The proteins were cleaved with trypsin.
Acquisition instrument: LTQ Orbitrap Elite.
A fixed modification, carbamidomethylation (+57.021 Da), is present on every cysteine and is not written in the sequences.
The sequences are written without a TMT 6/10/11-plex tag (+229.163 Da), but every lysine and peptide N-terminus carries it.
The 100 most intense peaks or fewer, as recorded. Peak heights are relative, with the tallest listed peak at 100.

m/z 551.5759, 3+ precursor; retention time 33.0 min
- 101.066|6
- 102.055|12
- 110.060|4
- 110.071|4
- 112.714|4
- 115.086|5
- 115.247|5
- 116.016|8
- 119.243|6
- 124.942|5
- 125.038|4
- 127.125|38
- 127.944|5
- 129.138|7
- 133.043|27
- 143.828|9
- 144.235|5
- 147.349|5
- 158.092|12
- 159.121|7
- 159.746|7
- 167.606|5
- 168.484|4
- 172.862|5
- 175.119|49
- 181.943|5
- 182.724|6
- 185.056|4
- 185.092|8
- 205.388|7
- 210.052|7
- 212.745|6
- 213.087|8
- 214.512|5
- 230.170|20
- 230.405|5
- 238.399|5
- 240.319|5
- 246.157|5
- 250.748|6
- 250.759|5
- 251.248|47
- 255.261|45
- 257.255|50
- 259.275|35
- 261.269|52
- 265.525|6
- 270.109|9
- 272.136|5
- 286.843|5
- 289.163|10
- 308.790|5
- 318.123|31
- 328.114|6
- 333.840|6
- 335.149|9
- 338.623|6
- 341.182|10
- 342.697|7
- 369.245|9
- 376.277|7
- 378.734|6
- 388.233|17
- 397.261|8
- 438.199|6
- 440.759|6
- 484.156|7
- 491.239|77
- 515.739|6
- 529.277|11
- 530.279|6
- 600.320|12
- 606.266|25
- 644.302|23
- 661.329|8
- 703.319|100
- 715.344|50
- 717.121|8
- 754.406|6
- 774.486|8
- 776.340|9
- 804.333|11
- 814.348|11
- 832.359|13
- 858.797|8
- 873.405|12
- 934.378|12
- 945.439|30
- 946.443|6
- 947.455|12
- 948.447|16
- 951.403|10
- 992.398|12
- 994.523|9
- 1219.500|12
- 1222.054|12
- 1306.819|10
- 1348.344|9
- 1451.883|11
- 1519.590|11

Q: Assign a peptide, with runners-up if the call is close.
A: RCDCEPDGVCR [almost certain, 99%]

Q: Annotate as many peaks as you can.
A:
703.319	y6
491.239	y4
175.119	y1
127.125	reporter
318.123	y2-NH3
133.043	imm C(cam)
606.266	y5
644.302	b3-NH3
230.170	cleaved tag
832.359	y7
102.055	imm E
992.398	y8
158.092	y1-NH3
1219.500	b8
529.277	b2-NH3
814.348	y7-H2O
804.333	b4-NH3
335.149	y2
270.109	int(PDG)
661.329	b3
129.138	reporter
530.279	b2-NH3 iso1

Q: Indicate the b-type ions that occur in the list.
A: b3 and b8.

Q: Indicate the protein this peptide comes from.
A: Uncharacterized protein (MGAL_10B001637, A0A8B6CB58), residues 119 to 129.

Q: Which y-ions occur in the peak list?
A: y1, y2, y4, y5, y6, y7 and y8.

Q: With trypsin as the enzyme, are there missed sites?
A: The missed-cleavage count is 1, with no cut after R1.